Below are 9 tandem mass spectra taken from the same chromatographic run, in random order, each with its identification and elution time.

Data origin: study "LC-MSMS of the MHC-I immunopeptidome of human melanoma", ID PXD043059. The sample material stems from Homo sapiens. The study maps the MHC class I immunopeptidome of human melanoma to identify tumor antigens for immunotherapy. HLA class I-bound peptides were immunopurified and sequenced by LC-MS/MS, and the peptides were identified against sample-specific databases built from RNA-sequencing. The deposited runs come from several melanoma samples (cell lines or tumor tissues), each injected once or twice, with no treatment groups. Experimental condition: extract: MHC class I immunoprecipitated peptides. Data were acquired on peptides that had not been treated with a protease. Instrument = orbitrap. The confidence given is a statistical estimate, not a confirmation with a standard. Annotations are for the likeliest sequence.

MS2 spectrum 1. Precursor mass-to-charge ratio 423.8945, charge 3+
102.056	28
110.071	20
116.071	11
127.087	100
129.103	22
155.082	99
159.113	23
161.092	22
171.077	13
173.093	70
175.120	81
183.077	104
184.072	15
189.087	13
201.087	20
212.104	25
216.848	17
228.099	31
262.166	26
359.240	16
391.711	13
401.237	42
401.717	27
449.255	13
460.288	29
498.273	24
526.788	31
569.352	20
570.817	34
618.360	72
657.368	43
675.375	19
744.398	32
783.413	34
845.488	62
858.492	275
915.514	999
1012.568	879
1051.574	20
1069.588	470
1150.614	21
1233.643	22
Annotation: 175.120 y1+ | 401.237 y7++ | 858.492 y8+ | 915.514 y9+ | 1012.568 y10+ | 1069.588 y11+ | 570.817 y12++ | 201.087 b2+ | 569.352 y5-NH3+ | 449.255 y9-H2O++ | 498.273 y10-NH3++ | 1051.574 y11-H2O+ | 526.788 y11-NH3++ | 183.077 b2-H2O+ | 102.056 a1+ | 173.093 a2+ | 127.087 internal GP-CO | 155.082 internal GP | 212.104 internal GPG
Ranked matches:
* EAGPGGSQGRVVR: 99%
Retention time: 21.6 min

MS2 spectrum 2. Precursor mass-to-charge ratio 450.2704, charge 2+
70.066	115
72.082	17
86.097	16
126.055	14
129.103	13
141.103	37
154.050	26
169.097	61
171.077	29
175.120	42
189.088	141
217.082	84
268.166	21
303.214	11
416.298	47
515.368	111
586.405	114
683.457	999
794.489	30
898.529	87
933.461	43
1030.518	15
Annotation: 175.120 y1+ | 303.214 y2+ | 416.298 y3+ | 515.368 y4+ | 586.405 y5+ | 683.457 y6+ | 217.082 b2+ | 794.489 y7-H2O+ | 189.088 a2+ | 141.103 internal PA-CO | 169.097 internal PA | 268.166 internal PAV | 70.066 Imm-P | 72.082 Imm-V | 86.097 Imm-L/I
Ranked matches:
* SEPAVIKR: 99%
Retention time: 36.1 min

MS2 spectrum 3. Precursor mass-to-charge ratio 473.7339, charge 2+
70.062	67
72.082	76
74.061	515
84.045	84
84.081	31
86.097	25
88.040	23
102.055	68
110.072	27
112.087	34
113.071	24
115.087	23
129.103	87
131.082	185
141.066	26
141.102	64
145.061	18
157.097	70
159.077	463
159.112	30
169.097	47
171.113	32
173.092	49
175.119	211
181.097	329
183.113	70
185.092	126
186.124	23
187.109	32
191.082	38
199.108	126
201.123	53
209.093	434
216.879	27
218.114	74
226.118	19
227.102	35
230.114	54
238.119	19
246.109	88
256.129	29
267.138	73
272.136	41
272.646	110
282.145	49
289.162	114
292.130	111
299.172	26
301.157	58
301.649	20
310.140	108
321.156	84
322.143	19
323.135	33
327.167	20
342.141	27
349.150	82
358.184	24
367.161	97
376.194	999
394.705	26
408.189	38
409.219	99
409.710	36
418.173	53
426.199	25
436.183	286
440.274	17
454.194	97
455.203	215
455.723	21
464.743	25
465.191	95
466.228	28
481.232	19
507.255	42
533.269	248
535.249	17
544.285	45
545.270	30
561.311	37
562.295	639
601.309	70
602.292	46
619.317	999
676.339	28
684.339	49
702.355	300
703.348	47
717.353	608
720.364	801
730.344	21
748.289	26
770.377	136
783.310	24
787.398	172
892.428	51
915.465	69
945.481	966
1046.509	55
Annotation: 175.119 y1+ | 289.162 y2+ | 376.194 y3+ | 562.295 y5+ | 619.317 y6+ | 720.364 y7+ | 227.102 b2+ | 272.136 y2-NH3+ | 358.184 y3-H2O+ | 544.285 y5-H2O+ | 545.270 y5-NH3+ | 272.646 y5-H2O++ | 601.309 y6-H2O+ | 602.292 y6-NH3+ | 301.157 y6-H2O++ | 301.649 y6-NH3++ | 702.355 y7-H2O+ | 209.093 b2-H2O+ | 310.140 b3-H2O+ | 367.161 b4-H2O+ | 454.194 b5-H2O+ | 102.055 a1+ | 199.108 a2+ | 131.082 internal TG-CO | 141.066 internal TG-H2O | 145.061 internal GS | 159.077 internal TG | 159.112 internal SV-CO | 169.097 internal SV-H2O | 187.109 internal SV | 238.119 internal PTG-H2O | 246.109 internal TGS | 256.129 internal PTG | 72.082 Imm-V | 74.061 Imm-T | 84.045 Imm-E-H2O | 112.087 Imm-R-NH3
Ranked matches:
* EPTGSVSNR: 99%
Retention time: 16.9 min

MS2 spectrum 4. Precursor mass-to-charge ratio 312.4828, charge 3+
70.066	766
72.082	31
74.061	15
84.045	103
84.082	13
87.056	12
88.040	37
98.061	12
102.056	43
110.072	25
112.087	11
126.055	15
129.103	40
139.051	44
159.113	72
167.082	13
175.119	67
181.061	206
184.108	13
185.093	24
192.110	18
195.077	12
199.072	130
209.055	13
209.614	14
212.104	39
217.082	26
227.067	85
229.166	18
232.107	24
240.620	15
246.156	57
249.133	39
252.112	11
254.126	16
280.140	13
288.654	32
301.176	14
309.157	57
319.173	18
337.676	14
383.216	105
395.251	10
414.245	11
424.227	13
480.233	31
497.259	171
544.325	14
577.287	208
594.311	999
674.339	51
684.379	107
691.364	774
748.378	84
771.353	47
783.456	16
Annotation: 175.119 y1+ | 246.156 y2+ | 383.216 y3+ | 192.110 y3++ | 497.259 y4+ | 249.133 y4++ | 594.311 y5+ | 691.364 y6+ | 480.233 y4-NH3+ | 240.620 y4-NH3++ | 577.287 y5-NH3+ | 674.339 y6-NH3+ | 337.676 y6-NH3++ | 227.067 b2-H2O+ | 102.056 a1+ | 217.082 a2+ | 184.108 internal PN-CO | 212.104 internal PN | 252.112 internal NH | 309.157 internal PPN | 70.066 Imm-P | 84.045 Imm-E-H2O | 87.056 Imm-N | 88.040 Imm-D | 110.072 Imm-H | 112.087 Imm-R-NH3
Ranked matches:
* EDPPNHAR: 99%
Retention time: 12.5 min

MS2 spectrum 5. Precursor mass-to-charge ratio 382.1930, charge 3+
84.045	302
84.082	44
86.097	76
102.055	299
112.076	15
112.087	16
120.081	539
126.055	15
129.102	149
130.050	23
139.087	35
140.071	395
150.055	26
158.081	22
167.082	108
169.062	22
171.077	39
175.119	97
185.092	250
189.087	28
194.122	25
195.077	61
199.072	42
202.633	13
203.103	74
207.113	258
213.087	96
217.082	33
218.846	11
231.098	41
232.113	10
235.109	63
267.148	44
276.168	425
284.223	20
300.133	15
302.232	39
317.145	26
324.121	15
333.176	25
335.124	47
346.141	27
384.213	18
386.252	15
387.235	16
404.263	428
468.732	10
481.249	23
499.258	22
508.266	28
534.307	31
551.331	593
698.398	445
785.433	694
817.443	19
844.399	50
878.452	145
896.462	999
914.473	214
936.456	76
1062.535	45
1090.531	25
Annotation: 175.119 y1+ | 276.168 y2+ | 404.263 y3+ | 202.633 y3++ | 551.331 y4+ | 698.398 y5+ | 785.433 y6+ | 914.473 y7+ | 508.266 y8++ | 231.098 b2+ | 386.252 y3-H2O+ | 387.235 y3-NH3+ | 194.122 y3-NH3++ | 534.307 y4-NH3+ | 384.213 y6-H2O++ | 896.462 y7-H2O+ | 499.258 y8-H2O++ | 213.087 b2-H2O+ | 102.055 a1+ | 203.103 a2+ | 189.087 internal ES-CO | 199.072 internal ES-H2O | 207.113 internal SF-CO | 217.082 internal ES | 235.109 internal SF | 84.045 Imm-E-H2O | 84.082 Imm-K-NH3 | 112.087 Imm-R-NH3 | 120.081 Imm-F
Ranked matches:
* ETESFFKTR: 99%
Retention time: 44.3 min

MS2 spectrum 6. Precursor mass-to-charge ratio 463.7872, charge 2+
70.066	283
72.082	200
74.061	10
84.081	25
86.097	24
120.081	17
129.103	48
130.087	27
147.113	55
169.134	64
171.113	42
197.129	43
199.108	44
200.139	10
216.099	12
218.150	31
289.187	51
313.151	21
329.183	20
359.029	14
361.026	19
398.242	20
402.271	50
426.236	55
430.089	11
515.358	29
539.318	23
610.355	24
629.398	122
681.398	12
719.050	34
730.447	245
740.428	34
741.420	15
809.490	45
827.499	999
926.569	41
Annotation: 147.113 y1+ | 218.150 y2+ | 289.187 y3+ | 402.271 y4+ | 515.358 y5+ | 629.398 y6+ | 730.447 y7+ | 827.499 y8+ | 197.129 b2+ | 129.103 y1-H2O+ | 130.087 y1-NH3+ | 200.139 y2-H2O+ | 809.490 y8-H2O+ | 169.134 a2+ | 926.569 precursor+ | 171.113 internal PT-CO | 199.108 internal PT | 216.099 internal TN | 313.151 internal PTN | 329.183 internal TNI | 426.236 internal PTNI | 539.318 internal PTNII | 610.355 internal PTNIIA | 70.066 Imm-P | 72.082 Imm-V | 74.061 Imm-T | 84.081 Imm-K-NH3 | 86.097 Imm-L/I
Ranked matches:
* VPTNIIAAK: 99%
Retention time: 48.5 min

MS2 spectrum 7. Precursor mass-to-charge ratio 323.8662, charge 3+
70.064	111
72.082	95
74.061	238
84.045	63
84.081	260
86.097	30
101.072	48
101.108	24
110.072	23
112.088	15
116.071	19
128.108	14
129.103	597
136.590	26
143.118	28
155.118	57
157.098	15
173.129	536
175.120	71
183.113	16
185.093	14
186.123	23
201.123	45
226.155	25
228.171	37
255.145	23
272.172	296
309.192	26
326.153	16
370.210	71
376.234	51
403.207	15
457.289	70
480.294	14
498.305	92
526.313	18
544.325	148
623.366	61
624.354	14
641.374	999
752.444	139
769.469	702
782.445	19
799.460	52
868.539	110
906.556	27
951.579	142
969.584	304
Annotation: 175.120 y1+ | 272.172 y2+ | 136.590 y2++ | 457.289 y4+ | 544.325 y5+ | 641.374 y6+ | 769.469 y7+ | 868.539 y8+ | 201.123 b2+ | 255.145 y2-NH3+ | 526.313 y5-H2O+ | 623.366 y6-H2O+ | 752.444 y7-NH3+ | 376.234 y7-H2O++ | 183.113 b2-H2O+ | 74.061 a1+ | 173.129 a2+ | 969.584 precursor+ | 157.098 internal PS-CO | 185.093 internal PS | 186.123 internal GK | 226.155 internal KP | 228.171 internal VK | 370.210 internal KPSG | 70.064 Imm-P | 72.082 Imm-V | 84.081 Imm-K-NH3 | 101.108 Imm-K | 112.088 Imm-R-NH3
Ranked matches:
* TVKPSGKPR: 99%
Retention time: 11.3 min

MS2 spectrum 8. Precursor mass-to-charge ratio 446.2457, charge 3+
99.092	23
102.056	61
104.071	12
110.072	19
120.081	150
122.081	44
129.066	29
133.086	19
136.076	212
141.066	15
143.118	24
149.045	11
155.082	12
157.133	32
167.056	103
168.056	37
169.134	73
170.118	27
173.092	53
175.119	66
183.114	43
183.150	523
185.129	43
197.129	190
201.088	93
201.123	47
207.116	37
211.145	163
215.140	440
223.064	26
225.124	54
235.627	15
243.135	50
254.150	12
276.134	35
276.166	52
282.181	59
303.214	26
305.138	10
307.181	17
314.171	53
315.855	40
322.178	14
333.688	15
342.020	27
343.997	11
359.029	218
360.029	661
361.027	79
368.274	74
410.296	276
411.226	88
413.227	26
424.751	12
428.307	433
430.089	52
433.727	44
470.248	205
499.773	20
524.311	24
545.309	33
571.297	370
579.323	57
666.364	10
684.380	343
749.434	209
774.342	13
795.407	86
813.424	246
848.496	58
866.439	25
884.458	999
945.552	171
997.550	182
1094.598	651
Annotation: 175.119 y1+ | 276.166 y2+ | 413.227 y3+ | 207.116 y3++ | 470.248 y4+ | 235.627 y4++ | 571.297 y5+ | 684.380 y6+ | 813.424 y7+ | 884.458 y8+ | 997.550 y9+ | 1094.598 y10+ | 243.135 b2+ | 524.311 b5+ | 666.364 y6-H2O+ | 333.688 y6-H2O++ | 795.407 y7-H2O+ | 433.727 y8-H2O++ | 225.124 b2-H2O+ | 322.178 b3-H2O+ | 102.056 a1+ | 215.140 a2+ | 157.133 internal IA-CO | 173.092 internal AE-CO | 183.150 internal LP-CO | 185.129 internal IA | 201.088 internal AE | 211.145 internal LP | 282.181 internal PIA | 314.171 internal IAE | 411.226 internal PIAE | 110.072 Imm-H
Ranked matches:
* ELPIAELTGHTR: 99%
Retention time: 66.6 min

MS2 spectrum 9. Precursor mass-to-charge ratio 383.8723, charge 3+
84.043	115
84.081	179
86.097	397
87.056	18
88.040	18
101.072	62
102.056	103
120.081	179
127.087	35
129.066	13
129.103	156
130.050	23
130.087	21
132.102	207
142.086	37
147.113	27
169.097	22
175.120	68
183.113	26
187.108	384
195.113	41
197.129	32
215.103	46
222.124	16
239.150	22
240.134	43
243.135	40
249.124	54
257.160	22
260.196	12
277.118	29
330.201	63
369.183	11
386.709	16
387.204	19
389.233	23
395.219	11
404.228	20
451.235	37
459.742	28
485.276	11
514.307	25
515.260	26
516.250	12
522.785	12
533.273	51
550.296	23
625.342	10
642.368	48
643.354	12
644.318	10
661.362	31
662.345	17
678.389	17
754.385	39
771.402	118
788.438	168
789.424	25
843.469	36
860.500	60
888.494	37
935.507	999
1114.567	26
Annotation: 175.120 y1+ | 330.201 y5++ | 788.438 y6+ | 935.507 y7+ | 215.103 b2+ | 257.160 y2-NH3+ | 514.307 y4-NH3+ | 642.368 y5-NH3+ | 459.742 y7-NH3++ | 88.040 a1+ | 187.108 a2+ | 249.124 internal FE-CO | 277.118 internal FE | 515.260 internal EQTR | 101.072 Imm-Q | 102.056 Imm-E | 120.081 Imm-F
Ranked matches:
* DVFEQTRVR: 98%
Retention time: 41.7 min